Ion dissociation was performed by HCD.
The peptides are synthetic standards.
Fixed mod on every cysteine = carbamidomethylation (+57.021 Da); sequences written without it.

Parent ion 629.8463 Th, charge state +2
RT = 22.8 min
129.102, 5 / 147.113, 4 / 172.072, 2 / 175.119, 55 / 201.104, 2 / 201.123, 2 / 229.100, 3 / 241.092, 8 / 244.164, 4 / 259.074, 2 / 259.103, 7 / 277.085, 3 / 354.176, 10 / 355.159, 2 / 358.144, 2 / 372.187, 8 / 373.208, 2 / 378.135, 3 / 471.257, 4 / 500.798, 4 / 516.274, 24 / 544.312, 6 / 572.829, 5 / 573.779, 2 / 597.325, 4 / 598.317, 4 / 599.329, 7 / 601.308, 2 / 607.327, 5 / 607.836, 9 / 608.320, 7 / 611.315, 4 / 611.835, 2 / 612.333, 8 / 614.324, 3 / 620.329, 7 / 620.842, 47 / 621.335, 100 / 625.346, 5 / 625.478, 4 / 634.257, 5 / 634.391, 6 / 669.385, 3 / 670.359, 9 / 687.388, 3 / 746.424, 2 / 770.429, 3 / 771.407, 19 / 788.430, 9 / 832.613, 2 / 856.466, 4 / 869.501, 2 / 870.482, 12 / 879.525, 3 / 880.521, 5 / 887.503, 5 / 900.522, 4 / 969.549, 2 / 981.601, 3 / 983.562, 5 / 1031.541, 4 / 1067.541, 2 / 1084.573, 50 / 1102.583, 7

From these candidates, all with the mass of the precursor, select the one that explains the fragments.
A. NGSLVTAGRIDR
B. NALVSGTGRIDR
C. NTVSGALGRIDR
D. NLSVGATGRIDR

A = NGSLVTAGRIDR.

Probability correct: 99%
Marked peaks: 621.335 = prec-NH3^2, 175.119 = y1, 1084.573 = b11, 620.842 = prec-H2O^2, 771.407 = y7-NH3, 870.482 = y8-NH3, 354.176 = b4-H2O, 670.359 = y6-NH3, 788.430 = y7, 372.187 = b4, 241.092 = b3-H2O, 599.329 = y5-NH3, 259.103 = b3, 544.312 = y10^2, 983.562 = y9-NH3, 572.829 = y11^2, 887.503 = y8, 500.798 = y9^2, 471.257 = b5, 856.466 = b9, 770.429 = y7-H2O, 687.388 = y6, 669.385 = y6-H2O, 172.072 = b2, 201.123 = int. SL, 355.159 = b4-NH3, 1067.541 = b11-NH3, 969.549 = b10, 869.501 = y8-H2O